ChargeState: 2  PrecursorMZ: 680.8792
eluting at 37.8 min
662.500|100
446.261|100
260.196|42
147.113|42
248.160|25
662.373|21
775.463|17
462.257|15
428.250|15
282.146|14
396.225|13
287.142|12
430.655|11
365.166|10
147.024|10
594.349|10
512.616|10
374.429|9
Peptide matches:
#1 [Acetyl]-MLGNKLSISDLK | 99%
Mods: acetylation on the N-terminus
Formula: C59H105N15O19S
Calculated mass: 1359.7432 Da
Matched intensity: 33%
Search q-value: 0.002
Order taken from the database: G3-K5, S7-I8, S9-D10
Matched peaks:
662.500|100 [?]
446.261|100 [?]
260.196|42 [y2+]
147.113|42 [y1+]
248.160|25 [?]
662.373|21 [y6+]
775.463|17 [y7+]
462.257|15 [y4+]
428.250|15 [?]
282.146|14 [?]
396.225|13 [?]
287.142|12 [b2+]
430.655|11 [?]
365.166|10 [?]
147.024|10 [?]
594.349|10 [y11++]
512.616|10 [?]
374.429|9 [?]

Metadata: Sample details: organism: Plasmodium falciparum. Cleavage enzyme: trypsin. Ions fragmented via HCD.